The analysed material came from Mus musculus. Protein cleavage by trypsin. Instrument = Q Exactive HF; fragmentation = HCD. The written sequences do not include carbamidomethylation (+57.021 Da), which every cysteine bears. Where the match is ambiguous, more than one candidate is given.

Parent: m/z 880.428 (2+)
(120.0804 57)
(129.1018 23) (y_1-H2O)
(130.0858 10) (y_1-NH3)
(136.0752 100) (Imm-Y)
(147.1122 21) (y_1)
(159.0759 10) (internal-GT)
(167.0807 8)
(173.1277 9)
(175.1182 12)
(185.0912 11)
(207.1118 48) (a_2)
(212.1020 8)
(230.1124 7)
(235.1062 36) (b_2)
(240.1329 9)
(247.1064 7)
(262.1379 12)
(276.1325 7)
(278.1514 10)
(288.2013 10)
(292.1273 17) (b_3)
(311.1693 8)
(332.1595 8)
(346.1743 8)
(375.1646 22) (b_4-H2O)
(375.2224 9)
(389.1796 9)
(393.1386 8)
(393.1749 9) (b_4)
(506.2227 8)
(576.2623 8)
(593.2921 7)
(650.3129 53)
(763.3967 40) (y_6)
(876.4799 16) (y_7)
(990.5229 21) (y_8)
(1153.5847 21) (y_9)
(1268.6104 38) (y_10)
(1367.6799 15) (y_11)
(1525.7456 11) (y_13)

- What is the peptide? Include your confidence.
  #1 YAGTVDYNIMGWLEK (confidence 90%)

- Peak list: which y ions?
  y1, y6, y7, y8, y9, y10, y11 and y13.

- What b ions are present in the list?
  b2, b3 and b4.